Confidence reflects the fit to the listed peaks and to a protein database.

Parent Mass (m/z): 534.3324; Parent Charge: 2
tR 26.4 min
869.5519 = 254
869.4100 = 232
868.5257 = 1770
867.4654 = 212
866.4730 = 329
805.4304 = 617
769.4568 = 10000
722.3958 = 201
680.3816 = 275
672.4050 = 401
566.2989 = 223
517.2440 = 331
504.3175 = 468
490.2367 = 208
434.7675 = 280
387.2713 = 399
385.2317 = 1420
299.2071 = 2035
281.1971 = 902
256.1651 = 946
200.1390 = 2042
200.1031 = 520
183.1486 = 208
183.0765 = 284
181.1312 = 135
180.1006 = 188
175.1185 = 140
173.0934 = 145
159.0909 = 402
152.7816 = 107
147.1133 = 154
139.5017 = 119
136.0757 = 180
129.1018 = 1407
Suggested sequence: AKVPGIDLVR
How sure: 99%
Mods: none
Monoisotopic mass: 1066.6499 Da
Backbone bonds with an ion: 5 of 9
Organism: Ferrimicrobium acidiphilum
Order taken from the database: A1-K2, G5-D7, L8-V9
Annotation: {"y1": 175.1185, "b2": 200.1390, "b3-H2O": 281.1971, "b3": 299.2071, "y7++": 385.2317, "y3": 387.2713, "y8++": 434.7675, "y6": 672.4050, "y7": 769.4568, "y8": 868.5257}

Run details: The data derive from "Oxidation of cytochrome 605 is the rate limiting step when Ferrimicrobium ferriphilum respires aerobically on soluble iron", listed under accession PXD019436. The sample was obtained from Ferrimicrobium acidiphilum DSM 19497. Sample details: strain: DSM 19497; material: cells. Enzyme used for proteolysis: trypsin. Acquisition: HCD on Orbitrap Fusion.